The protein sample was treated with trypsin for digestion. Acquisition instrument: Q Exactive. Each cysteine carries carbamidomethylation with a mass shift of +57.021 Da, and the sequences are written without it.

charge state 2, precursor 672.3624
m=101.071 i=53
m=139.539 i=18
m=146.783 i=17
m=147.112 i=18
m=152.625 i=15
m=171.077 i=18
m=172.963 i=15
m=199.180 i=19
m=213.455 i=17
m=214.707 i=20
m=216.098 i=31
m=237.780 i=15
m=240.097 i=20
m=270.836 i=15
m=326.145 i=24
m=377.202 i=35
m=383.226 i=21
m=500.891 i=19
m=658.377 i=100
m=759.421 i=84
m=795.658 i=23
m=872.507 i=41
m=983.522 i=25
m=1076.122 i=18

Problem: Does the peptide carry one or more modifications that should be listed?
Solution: Modifications to report: none.

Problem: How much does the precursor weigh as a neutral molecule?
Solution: First m/z − 1.00728, then × 2: 1342.710 Da.

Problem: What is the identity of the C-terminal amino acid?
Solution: It is lysine (K).

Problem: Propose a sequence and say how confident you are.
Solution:
1) NTQQLTPAITEK (prob. 0.99)

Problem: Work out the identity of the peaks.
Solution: 101.071 immonium Q, 147.112 y1, 216.098 b2, 326.145 b3-H2O, 377.202 y3, 383.226 internal LTPA, 658.377 y6, 759.421 y7, 872.507 y8

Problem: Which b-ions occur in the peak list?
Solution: b2.

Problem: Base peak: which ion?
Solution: The peak at m/z 658.377 is y6: the last 6 residues (PAITEK), charge 1+.

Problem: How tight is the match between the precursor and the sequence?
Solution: m/z calculated: 672.3619. Resulting error: +0.7 ppm.

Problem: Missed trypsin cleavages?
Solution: There are none.